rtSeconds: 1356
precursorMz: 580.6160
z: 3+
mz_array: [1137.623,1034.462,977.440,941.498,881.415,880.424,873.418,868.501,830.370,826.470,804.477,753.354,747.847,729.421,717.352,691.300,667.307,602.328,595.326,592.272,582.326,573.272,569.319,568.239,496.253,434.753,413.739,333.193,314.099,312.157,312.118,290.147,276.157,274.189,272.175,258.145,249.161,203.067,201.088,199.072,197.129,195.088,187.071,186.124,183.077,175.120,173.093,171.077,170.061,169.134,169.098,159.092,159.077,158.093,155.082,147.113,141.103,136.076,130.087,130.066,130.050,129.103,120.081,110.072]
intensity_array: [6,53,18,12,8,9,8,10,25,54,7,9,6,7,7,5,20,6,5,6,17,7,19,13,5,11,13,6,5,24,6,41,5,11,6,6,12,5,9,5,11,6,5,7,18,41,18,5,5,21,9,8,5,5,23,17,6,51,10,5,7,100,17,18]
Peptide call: EAESDAPVDPPKVEEK (90%)
Mods: none; Elemental formula: C74H118N18O30; Theoretical neutral mass: 1738.8261 Da; Error: +0.0 ppm; Backbone bonds with an ion: 7 of 15; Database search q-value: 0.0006; Peptide ends: one end was not made by the enzyme; Residues whose order the peaks leave open: E1-A2, E3-A6, P7-V8, P11-E14
Fragment matches: 129.103 = y(1)-H2O, 130.087 = y(1)-NH3, 147.113 = y(1), 173.093 = a(2), 183.077 = b(2)-H2O, 201.088 = b(2), 258.145 = y(2)-H2O, 276.157 = y(2), 312.118 = b(3)-H2O, 312.157 = int PVD, 413.739 = y(7)++, 569.319 = y(10)++, 729.421 = y(6), 826.470 = y(7), 941.498 = y(8), 1137.623 = y(10)

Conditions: The sample was digested using trypsin. For these spectra the fragmentation method was HCD.